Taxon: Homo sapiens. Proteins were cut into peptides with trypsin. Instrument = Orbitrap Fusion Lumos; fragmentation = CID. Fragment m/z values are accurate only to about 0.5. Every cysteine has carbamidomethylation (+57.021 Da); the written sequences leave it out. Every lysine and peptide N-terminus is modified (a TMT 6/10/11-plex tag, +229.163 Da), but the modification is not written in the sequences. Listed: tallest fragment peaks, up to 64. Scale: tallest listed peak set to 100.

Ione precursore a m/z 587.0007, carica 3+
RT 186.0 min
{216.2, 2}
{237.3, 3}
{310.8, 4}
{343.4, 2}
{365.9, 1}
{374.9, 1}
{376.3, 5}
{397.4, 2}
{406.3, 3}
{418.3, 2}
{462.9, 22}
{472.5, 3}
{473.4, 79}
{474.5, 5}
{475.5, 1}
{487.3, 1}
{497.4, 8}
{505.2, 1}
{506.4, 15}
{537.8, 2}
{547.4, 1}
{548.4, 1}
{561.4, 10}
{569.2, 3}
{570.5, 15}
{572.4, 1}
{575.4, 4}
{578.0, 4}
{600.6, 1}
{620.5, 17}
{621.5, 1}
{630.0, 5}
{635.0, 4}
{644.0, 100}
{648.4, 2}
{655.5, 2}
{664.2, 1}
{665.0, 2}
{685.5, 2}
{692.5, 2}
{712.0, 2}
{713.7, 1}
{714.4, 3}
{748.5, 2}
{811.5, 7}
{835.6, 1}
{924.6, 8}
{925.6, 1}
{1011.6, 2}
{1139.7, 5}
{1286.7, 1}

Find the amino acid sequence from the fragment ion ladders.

With m/z 587.0007 and charge 3+, the precursor has a neutral mass of 1757.980 Da.

y ions in order from the C-terminus, measured from water plus a proton (19.018):
y1 376.3: +357.3 = K(+229.16)
y2 473.4: +97.1 = P
y3 620.5: +147.1 = F
y5 835.6: +215.1 = a gap that could be N + T, or Q + S
How far from the last y ion to MH+? 923.4 = a gap, left open

b fragments, read from the N-terminus, starting with one proton (1.007):
b? 547.4: +546.4 = a gap that could be M + W, after taking off the terminal +229.16
b? 648.4: +101.0 = T
b? 811.5: +163.1 = Y
b? 924.6: +113.1 = L/I
b? 1011.6: +87.0 = S
b? 1139.7: +128.1 = Q
b? 1286.7: +147.0 = F
From: last b ion; to: whole peptide (MH+ - H2O); difference: 454.3 = a gap that could be K(+229.16) + P

Sequence with mass gaps: <546.4>TYLSQFPK. I and L are not distinguished.

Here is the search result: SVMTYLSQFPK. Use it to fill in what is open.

- [TMT6plex]-SVM: calculated 546.304, observed 546.4
Whole peptide: calculated 1757.979 Da, measured 1757.980.

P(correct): 99%
Fragment assignments:
644.0: b9^2
473.4: y2
462.9: b6^2
620.5: y3
506.4: b7^2
570.5: b8^2
561.4: b8-H2O^2
497.4: b7-H2O^2
924.6: b6
811.5: b5
474.5: y2+i
1139.7: b8
376.3: y1
310.8: y3^2
635.0: b9-H2O^2
237.3: y2^2
406.3: b5^2
397.4: b5-H2O^2
1011.6: b7
692.5: b10^2
648.4: b4
835.6: y5
1286.7: b9
621.5: y3+i
547.4: b3
925.6: b6+i